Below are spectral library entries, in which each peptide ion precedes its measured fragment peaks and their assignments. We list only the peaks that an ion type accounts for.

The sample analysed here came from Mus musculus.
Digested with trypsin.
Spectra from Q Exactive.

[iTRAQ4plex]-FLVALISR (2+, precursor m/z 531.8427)
> 120.081   18 imm F
> 145.108   49 tag ion
> 158.092   10 y1-NH3
> 175.119   58 y1
> 201.123   8 internal IS
> 245.124   24 y2-NH3
> 262.150   10 y2
> 264.183   18 a1
> 284.197   17 internal LVA
> 292.177   46 b1
> 358.207   8 y3-NH3
> 375.234   7 y3
> 377.268   6 a2
> 397.280   11 internal LVAL
> 405.262   33 b2
> 476.335   11 a3
> 488.319   17 y4
> 504.330   22 b3
> 559.356   65 y5
> 575.368   44 b4
> 658.425   66 y6
> 688.453   11 b5
> 771.508   100 y7
Reliability: 99%